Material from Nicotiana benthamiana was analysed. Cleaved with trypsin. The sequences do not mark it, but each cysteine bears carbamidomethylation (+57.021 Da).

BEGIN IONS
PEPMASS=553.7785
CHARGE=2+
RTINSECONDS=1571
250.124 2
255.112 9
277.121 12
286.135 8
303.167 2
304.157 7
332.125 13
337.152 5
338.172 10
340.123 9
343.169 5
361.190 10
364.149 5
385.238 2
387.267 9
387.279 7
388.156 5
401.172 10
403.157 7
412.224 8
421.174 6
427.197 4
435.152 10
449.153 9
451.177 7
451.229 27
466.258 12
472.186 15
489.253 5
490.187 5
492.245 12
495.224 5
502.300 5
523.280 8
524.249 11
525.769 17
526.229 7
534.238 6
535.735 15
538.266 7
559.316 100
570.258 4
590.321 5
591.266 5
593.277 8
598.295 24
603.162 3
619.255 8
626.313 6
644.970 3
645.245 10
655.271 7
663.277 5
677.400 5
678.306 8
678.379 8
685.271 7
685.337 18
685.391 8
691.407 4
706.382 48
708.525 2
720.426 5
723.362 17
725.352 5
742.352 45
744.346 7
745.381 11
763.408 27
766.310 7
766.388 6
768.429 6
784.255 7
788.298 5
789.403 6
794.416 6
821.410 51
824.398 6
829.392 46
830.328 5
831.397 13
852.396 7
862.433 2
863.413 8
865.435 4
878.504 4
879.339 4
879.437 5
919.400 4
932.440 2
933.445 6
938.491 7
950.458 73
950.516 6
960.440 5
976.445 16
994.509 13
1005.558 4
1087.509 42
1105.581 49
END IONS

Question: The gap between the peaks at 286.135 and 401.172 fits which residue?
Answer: Gap 115.037: aspartate (D), residue mass 115.027.

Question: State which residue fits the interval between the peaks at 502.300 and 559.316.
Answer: Measured gap 57.016 versus residue mass 57.021: a match to glycine (G).

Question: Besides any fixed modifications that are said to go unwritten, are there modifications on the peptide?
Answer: No modifications to list.

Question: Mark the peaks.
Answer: 387.27 = y3+ +VIR, 502.30 = y4+ +D, 559.32 = y5+ +G, 706.38 = y6+ +F, 821.41 = y7+ +D, 950.46 = y8+ +E, 286.14 = b3+ +GVE, 401.17 = b4+ +D, 932.44 = b9+, 933.45 = y8-NH3+

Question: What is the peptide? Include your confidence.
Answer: GVEDFGDVIR [almost certain, 99%]

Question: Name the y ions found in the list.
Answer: y3, y4, y5, y6, y7 and y8.

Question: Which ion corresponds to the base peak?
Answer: The annotation at m/z 559.316 is y5+, which stands for the last 5 residues (GDVIR), charge 1+.

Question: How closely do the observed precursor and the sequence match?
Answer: The expected m/z is 553.7775, making the error +1.9 ppm.